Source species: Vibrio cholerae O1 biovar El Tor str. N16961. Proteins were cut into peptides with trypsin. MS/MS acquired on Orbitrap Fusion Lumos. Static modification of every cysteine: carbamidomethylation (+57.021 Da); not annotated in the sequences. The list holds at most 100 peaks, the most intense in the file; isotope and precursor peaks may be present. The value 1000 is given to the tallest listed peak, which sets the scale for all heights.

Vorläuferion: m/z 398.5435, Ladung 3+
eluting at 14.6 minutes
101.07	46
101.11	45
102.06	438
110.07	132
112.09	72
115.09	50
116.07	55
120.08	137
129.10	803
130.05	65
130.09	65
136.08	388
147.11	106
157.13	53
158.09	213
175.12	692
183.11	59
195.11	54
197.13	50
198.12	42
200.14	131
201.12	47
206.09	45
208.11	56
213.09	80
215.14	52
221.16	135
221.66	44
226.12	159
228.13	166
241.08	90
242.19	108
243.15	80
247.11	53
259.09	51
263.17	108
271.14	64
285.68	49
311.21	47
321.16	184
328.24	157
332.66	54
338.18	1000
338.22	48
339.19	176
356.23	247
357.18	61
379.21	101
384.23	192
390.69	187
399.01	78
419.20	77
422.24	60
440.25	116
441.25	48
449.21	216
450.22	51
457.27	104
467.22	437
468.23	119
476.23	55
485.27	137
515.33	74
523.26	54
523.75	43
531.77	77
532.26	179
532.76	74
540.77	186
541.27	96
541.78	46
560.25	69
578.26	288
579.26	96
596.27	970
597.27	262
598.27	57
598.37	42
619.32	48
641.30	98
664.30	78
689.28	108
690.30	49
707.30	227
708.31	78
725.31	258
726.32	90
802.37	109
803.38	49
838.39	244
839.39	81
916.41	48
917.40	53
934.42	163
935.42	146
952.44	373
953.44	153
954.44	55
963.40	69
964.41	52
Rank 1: IKNLEEEYR
Probability: 99%
Matched intensity: 62%
Bonds covered: 7 of 8
Protein match: Plasmid-related protein (VC_0490, Q9KUM5)
Residues: 206-214
Observed mass: 1192.609 Da
Order taken from the database: none
Peak labels:
- 175.12: y1 +R
- 338.18: y2 +Y
- 596.27: y4 +EE
- 725.31: y5 +E
- 838.39: y6 +L
- 952.44: y7 +N
- 540.77: y8++ +K
- 242.19: b2 +IK
- 356.23: b3 +N
- 158.09: y1-NH3
- 321.16: y2-NH3
- 449.21: y3-H2O
- 578.26: y4-H2O
- 707.30: y5-H2O
- 934.42: y7-H2O
- 531.77: y8-H2O++
- 532.26: y8-NH3++
- 338.22: b3-H2O
- 328.24: a3
- 200.14: internal-NL-CO
- 228.13: internal-NL
- 241.08: internal-EE-H2O
- 259.09: internal-EE
- 357.18: internal-NLE
- 485.27: internal-KNLE
- 101.11: immonium K
- 102.06: immonium E
- 112.09: immonium R-NH3
- 136.08: immonium Y
- 339.19: y2 iso1
- 450.22: y3-H2O iso1
- 532.76: y8-NH3++ iso1
- 541.27: y8++ iso1
- 541.78: y8++ iso2
- 579.26: y4-H2O iso1
- 597.27: y4 iso1
- 598.27: y4 iso2
- 708.31: y5-H2O iso1
- 726.32: y5 iso1
- 839.39: y6 iso1
- 935.42: y7-H2O iso1
- 953.44: y7 iso1
- 954.44: y7 iso2